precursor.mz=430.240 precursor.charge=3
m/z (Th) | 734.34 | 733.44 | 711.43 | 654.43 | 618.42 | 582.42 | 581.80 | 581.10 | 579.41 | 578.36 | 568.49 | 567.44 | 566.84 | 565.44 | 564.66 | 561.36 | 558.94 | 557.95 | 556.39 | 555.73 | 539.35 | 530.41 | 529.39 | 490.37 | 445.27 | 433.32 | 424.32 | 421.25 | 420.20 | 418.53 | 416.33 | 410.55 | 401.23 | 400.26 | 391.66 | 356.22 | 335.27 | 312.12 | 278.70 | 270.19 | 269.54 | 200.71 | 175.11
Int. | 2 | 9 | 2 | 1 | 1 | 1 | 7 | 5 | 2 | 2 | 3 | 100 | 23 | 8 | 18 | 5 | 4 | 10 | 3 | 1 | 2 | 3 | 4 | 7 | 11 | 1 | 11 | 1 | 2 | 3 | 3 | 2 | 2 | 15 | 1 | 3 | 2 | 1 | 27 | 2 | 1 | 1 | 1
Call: (tmtpro)-GAGAGDRPAGR [99%]
Intensity explained: 35%
Cleavages seen: 7 of 10
Protein match: Small ribosomal subunit protein uS3 (rpsC, A0A5P2A8I4)
Protein positions: 228-238
Taxon: Streptomyces venezuelae
Peak labels: 278.70 y5++ | 400.26 y4+ | 401.23 y4+ isotope | 424.32 parent-H2O+++ | 445.27 b7++ | 490.37 b3+ | 529.39 b9++ | 556.39 y5+ | 557.95 b10++ | 561.36 b4+ | 618.42 b5+ | 711.43 y7-NH3+ | 733.44 b6+ | 734.34 b6+ isotope

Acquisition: Taxon: Streptomyces venezuelae. Mycelium from 5-day agar colonies lysed (SDS, French press, boiling), methanol/chloroform precipitated, trypsin digested, TMT16plex (12 channels) labelled, pooled, high-pH reversed-phase fractionated, analysed on Orbitrap Eclipse with RTS. Sample details: strain: NRRL B-65442; material: mycelium from agar colonies; time: 5 days; mixed channels: wild type and mtrA deletion, each on MYM agar and R2YE agar; genome: NZ_CP018074.1. The digest was prepared with trypsin. Note that the data were acquired on Orbitrap Eclipse with CID fragmentation. Fragments were measured at unit resolution, so match them within 0.5 m/z.